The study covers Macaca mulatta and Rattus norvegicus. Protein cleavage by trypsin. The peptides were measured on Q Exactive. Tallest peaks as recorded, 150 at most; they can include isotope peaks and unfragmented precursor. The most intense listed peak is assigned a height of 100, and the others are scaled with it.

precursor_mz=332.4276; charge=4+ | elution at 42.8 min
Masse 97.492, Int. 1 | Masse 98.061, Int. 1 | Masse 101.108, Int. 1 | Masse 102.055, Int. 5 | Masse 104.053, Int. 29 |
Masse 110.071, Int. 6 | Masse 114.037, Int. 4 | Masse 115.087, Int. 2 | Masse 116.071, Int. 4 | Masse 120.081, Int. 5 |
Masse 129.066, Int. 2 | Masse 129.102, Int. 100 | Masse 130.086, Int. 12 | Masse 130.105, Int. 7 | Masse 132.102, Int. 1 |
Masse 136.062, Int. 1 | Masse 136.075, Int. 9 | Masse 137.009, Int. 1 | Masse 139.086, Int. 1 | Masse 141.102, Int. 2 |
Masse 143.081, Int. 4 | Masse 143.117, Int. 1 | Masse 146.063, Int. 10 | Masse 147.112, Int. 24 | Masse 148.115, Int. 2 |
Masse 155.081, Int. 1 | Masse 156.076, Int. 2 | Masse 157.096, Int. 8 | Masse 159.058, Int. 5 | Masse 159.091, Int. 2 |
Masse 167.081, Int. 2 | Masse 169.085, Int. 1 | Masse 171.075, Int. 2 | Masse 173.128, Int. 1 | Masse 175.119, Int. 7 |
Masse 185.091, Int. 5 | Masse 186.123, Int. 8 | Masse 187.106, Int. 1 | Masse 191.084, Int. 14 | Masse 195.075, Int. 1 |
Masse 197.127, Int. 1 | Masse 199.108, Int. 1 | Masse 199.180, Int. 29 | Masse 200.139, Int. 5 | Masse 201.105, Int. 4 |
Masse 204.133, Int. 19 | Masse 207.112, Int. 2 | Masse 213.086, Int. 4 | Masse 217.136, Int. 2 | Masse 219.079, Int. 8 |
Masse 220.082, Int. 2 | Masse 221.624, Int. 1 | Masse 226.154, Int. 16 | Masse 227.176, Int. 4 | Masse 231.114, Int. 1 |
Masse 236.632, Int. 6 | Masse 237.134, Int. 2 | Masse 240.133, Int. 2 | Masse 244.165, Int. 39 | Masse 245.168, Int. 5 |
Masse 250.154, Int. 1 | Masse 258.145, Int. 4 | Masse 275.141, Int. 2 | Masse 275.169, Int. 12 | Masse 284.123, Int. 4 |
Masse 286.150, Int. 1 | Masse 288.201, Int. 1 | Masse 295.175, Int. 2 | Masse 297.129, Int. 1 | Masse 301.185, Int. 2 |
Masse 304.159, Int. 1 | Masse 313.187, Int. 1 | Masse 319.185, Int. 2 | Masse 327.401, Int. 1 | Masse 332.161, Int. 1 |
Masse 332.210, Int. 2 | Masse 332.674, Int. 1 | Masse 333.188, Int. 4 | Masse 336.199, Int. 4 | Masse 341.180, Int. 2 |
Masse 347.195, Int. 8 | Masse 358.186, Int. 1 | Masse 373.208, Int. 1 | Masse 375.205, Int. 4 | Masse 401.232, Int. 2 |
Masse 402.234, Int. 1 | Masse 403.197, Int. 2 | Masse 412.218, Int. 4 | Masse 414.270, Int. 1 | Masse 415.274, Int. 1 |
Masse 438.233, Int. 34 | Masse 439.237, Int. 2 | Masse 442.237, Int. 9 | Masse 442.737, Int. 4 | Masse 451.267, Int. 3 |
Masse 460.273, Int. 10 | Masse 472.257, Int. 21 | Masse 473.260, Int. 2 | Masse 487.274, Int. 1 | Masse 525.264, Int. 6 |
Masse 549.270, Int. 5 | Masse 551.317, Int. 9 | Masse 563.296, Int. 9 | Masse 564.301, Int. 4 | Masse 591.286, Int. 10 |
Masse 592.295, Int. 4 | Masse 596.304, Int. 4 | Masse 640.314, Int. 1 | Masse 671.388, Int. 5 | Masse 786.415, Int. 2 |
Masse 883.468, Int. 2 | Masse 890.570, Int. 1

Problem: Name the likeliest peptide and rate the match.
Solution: MSPKPDAKPMPK, 99%

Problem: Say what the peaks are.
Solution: [(101.108, "imm(K)"), (104.053, "imm(M)"), (129.102, "y1-H2O"), (130.086, "y1-NH3"), (130.105, "y1-H2O isotope"), (147.112, "y1"), (148.115, "y1 isotope"), (191.084, "a2"), (219.079, "b2"), (220.082, "b2 isotope"), (226.154, "y2-H2O"), (236.632, "y4++"), (237.134, "y4++ isotope"), (244.165, "y2"), (245.168, "y2 isotope"), (284.123, "internal-PDA"), (295.175, "internal-SPK-H2O"), (313.187, "internal-SPK"), (336.199, "y6++"), (341.180, "internal-KPD"), (375.205, "y3"), (412.218, "internal-KPDA"), (438.233, "internal-PKPD"), (439.237, "internal-PKPD isotope"), (442.237, "y8++"), (442.737, "y8++ isotope"), (472.257, "y4"), (473.260, "y4 isotope"), (640.314, "internal-PDAKPM"), (671.388, "y6"), (786.415, "y7"), (883.468, "y8")]

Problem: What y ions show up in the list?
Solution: y1, y2, y3, y4, y6, y7 and y8.

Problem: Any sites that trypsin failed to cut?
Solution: None present.

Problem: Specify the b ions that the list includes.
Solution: b2.

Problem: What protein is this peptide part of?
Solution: Protein piccolo (PCLO, F7HKA9, Macaca mulatta), residues 840 to 851; number of other genes with the same peptide: 1.